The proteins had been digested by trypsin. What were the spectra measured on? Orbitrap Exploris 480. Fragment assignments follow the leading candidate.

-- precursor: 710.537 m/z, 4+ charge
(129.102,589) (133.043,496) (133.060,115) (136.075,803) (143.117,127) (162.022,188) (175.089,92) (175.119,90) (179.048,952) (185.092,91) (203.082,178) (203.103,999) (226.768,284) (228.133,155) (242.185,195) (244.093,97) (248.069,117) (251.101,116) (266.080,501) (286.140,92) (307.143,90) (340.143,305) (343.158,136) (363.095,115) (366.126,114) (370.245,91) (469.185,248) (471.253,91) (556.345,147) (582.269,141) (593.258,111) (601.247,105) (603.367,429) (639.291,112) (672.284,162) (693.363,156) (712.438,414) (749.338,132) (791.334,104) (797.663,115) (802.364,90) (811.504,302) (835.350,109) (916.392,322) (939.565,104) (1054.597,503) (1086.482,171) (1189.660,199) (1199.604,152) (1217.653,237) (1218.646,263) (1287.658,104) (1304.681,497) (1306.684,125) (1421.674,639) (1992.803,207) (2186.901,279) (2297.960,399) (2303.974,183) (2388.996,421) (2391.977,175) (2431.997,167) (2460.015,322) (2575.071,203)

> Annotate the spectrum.
179.048: y1 +C(+57.02)
266.080: y2 +S
203.082: b2 +MA
340.143: b3 +H
469.185: b4 +E
582.269: b5 +L
639.291: b6 +G
802.364: b7 +Y
916.392: b8 +N
1199.604: b11 +LGI
1086.482: b19++
2388.996: b21 +C(+57.02)G
2460.015: b22 +A
248.069: y2-H2O
363.095: y3-NH3
175.089: a2
286.140: int GID
133.043: imm(C(cam))
136.075: imm(Y)

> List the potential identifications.
* MAHELGYNLGIDHDRDSC(+57.02)SC(+57.02)GANSC(+57.02)	99%

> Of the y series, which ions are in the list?
y1 and y2.

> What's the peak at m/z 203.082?
m/z 203.082 represents b2, namely the first 2 residues (MA), charge 1+.